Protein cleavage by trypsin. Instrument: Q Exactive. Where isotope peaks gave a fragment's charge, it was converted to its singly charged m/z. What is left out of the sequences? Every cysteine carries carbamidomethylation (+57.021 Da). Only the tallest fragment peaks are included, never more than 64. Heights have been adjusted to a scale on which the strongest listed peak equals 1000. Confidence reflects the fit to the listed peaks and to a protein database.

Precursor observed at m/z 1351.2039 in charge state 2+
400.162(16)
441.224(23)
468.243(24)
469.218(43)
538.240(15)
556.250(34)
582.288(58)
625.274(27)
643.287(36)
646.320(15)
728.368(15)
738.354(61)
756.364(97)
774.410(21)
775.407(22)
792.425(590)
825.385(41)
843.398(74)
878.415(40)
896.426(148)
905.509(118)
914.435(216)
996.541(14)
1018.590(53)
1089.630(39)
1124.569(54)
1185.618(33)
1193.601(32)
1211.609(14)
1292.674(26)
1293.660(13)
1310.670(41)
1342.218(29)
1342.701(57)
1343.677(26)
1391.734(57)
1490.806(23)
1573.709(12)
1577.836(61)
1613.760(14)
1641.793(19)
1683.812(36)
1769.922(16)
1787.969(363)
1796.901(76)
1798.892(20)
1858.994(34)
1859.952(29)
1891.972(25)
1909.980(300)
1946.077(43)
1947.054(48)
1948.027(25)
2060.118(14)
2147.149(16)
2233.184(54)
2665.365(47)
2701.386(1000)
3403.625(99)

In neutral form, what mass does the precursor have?
Neutral mass: 2700.393 Da; formula: (m/z − 1.00728) × 2.

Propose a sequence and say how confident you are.
PAYHSSLSAPLSVGNMALLPLNSSFK - secure, 99%

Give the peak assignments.
  441.224 a4
  468.243 y4
  469.218 b4
  538.240 b5-H2O
  556.250 b5
  582.288 y5
  625.274 b6-H2O
  643.287 b6
  646.320 internal-PLNSSF
  728.368 a7
  738.354 b7-H2O
  756.364 b7
  774.410 y7-H2O
  792.425 y7
  825.385 b8-H2O
  843.398 b8
  896.426 b9-H2O
  905.509 y8
  914.435 b9
  1018.590 y9
  1089.630 y10
  1124.569 b11
  1185.618 y23²⁺
  1193.601 b12-H2O
  1211.609 b12
  1292.674 b13-H2O
  1293.660 y25-H2O²⁺
  1310.670 b13
  1342.701 prec-NH3²⁺
  1391.734 y13
  1490.806 y14
  1577.836 y15
  1683.812 b17
  1787.969 y17
  1796.901 b18
  1858.994 y18
  1891.972 b19-H2O
  1909.980 b19
  2233.184 y22
  2701.386 prec

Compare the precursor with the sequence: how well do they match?
Compared with the calculated m/z (1351.2045), the error amounts to -0.5 ppm.

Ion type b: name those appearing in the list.
b4, b5, b6, b7, b8, b9, b11, b12, b13, b17, b18 and b19.

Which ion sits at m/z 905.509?
The peak at m/z 905.509 is assigned to y8, which represents the last 8 residues (LPLNSSFK), charge 1+.